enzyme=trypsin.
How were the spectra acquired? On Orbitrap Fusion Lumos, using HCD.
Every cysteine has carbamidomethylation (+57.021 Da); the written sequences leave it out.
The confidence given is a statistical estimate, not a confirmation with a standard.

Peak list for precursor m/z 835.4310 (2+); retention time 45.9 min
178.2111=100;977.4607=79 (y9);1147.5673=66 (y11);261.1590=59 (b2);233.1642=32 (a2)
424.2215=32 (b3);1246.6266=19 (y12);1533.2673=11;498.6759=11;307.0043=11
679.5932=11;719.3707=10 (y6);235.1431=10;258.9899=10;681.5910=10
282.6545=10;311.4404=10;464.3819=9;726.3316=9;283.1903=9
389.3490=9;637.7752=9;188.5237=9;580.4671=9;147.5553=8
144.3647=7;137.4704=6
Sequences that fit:
- FLYVGIGSNSNITER - 90%
Modifications: none; Chemical formula: C74H116N20O24; Theoretical neutral mass: 1668.8471 Da; Error: +0.2 ppm; Matched intensity: 52%; Neutral mass: 1668.847 Da; Order not fixed by the main ion series: F1-L2, G5-I6, G7-N9, S10-R15